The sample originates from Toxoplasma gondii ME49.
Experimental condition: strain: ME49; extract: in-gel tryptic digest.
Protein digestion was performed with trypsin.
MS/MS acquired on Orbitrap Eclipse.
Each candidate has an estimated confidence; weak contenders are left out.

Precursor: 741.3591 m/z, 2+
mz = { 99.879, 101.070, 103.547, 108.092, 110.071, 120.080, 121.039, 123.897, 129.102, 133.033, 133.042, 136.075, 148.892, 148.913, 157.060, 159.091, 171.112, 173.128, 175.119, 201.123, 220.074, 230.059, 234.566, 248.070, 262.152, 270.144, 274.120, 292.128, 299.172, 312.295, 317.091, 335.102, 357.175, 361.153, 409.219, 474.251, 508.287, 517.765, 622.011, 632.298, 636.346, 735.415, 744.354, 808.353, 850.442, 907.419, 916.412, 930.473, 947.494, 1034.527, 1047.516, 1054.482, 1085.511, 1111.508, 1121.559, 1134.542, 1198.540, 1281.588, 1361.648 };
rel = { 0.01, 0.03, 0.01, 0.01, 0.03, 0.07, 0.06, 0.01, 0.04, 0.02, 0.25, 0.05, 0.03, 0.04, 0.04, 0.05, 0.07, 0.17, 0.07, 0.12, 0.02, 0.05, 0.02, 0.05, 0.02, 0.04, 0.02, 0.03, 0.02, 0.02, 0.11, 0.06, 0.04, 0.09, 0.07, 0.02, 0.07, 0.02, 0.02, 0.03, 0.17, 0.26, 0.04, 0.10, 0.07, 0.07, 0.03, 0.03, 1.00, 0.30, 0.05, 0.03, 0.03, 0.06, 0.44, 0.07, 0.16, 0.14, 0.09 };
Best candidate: SLC(+57.02)SSPDVGAVFSR (confidence 99%)
Mods: carbamidomethylation on C3 | Elemental formula: C62H100N18O22S | Theoretical neutral mass: 1480.6980 Da | Matched intensity: 74% | Backbone bonds with an ion: 11 of 13 | Organism: Toxoplasma gondii | Order taken from the database: S1-L2, G9-A10
Ions assigned: y9 at 947.494; y11 at 1121.559; y10 at 1034.527; y7 at 735.415; immonium C(cam) at 133.042; a2 at 173.128; y6 at 636.346; y12 at 1281.588; b2 at 201.123; int. C(+57.02)SS-H2O at 317.091; b3 at 361.153; int. AV at 171.112; y8 at 850.442; y3 at 409.219; y1 at 175.119; immonium F at 120.080; y4 at 508.287; int. C(+57.02)SS at 335.102; int. C(+57.02)S at 248.070; int. C(+57.02)S-H2O at 230.059; y12-H2O 2+ at 632.298; y9-NH3 at 930.473; int. LC(+57.02) at 274.120; y9 2+ at 474.251; y2 at 262.152; y10 2+ at 517.765; int. C(+57.02)S-CO at 220.074